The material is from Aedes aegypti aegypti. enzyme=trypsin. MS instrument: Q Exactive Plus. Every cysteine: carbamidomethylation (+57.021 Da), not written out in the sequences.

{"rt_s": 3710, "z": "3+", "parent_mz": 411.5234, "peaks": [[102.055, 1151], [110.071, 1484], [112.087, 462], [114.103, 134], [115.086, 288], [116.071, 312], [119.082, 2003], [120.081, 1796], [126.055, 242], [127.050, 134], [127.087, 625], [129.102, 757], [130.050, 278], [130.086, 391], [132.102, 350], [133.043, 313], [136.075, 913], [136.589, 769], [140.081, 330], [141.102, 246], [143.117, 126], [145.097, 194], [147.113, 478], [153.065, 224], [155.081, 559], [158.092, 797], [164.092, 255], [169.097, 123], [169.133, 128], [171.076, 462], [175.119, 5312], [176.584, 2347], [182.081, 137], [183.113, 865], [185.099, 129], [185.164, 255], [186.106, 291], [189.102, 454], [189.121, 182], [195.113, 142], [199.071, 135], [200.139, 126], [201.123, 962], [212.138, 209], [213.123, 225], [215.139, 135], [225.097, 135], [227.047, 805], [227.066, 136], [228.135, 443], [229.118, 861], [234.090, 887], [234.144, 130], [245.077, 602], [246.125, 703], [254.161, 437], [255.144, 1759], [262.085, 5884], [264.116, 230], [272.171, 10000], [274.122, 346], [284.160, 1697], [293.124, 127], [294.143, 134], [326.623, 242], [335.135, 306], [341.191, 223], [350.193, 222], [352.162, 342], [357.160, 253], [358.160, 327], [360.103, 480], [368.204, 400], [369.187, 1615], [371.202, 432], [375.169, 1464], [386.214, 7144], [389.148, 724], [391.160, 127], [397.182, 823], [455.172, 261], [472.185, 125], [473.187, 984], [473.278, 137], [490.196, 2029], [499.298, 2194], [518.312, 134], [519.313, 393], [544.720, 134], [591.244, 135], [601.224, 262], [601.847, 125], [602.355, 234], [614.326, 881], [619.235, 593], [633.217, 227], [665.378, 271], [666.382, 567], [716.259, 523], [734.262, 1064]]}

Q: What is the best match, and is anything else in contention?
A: TCLDEDLNPR
Probability: 0.99

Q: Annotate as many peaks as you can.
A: {"y(2)": 272.171, "y(3)": 386.214, "b(2)": 262.085, "y(1)": 175.119, "y(4)": 499.298, "b(4)": 490.196, "y(2)-NH3": 255.144, "y(3)-NH3": 369.187, "b(3)": 375.169, "imm(E)": 102.055, "b(6)": 734.262, "internal LDED": 473.187, "internal LD-CO": 201.123, "a(2)": 234.090, "y(5)": 614.326, "internal LD": 229.118, "y(1)-NH3": 158.092, "y(2)(2+)": 136.589, "internal CLD": 389.148, "internal CL-CO": 246.125, "internal DE": 245.077, "b(5)": 619.235, "b(6)-H2O": 716.259, "internal DED": 360.103, "imm(R-NH3)": 112.087, "internal LN": 228.135, "y(2)-H2O": 254.161, "y(3)-H2O": 368.204, "internal CL": 274.122, "internal LDE": 358.160, "imm(C(cam))": 133.043, "b(5)-H2O": 601.224, "b(3)-H2O": 357.160, "internal DE-H2O": 227.066, "a(5)": 591.244, "y(3)-NH3(2+)": 185.099, "internal LN-CO": 200.139, "b(4)-H2O": 472.185}

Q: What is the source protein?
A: AAEL006398-PA (AaeL_AAEL006398, Q176E3), residues 289 to 298 (other genes whose proteins hold it: 3).

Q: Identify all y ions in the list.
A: y1, y2, y3, y4 and y5.